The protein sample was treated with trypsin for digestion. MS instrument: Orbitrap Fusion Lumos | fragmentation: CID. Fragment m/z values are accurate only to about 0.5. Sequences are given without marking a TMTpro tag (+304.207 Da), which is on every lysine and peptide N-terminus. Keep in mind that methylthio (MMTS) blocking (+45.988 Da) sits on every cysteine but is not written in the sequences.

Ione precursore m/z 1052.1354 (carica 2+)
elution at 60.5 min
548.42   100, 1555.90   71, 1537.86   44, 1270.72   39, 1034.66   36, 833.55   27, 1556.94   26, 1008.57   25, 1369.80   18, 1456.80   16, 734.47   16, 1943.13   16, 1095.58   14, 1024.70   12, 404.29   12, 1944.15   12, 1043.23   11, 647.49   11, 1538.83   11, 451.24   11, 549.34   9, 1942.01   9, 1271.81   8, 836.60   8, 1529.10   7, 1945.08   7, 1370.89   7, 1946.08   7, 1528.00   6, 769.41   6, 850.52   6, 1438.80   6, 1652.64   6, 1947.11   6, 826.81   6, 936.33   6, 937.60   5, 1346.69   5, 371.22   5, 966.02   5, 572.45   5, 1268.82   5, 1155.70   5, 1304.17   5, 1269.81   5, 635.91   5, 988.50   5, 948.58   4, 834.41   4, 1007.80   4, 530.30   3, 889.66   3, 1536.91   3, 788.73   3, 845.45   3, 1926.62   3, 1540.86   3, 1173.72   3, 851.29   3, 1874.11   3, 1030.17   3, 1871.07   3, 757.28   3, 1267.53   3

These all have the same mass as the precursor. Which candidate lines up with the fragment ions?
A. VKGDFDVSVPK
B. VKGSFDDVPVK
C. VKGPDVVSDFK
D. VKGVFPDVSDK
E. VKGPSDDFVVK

A; VKGDFDVSVPK.

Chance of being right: 0.99
Peak labels: 404.29 b1, 451.24 y1, 530.30 y2-H2O, 548.42 y2, 549.34 y2 M+1, 635.91 b6++, 647.49 y3, 734.47 y4, 833.55 y5, 834.41 y5 M+1, 836.60 b2, 850.52 y10++, 948.58 y6, 1008.57 b4, 1043.23 precursor-H2O++, 1095.58 y7, 1155.70 b5, 1270.72 b6, 1271.81 b6 M+1, 1369.80 b7, 1370.89 b7 M+1, 1438.80 b8-H2O, 1456.80 b8, 1528.00 a9, 1537.86 b9-H2O, 1555.90 b9, 1556.94 b9 M+1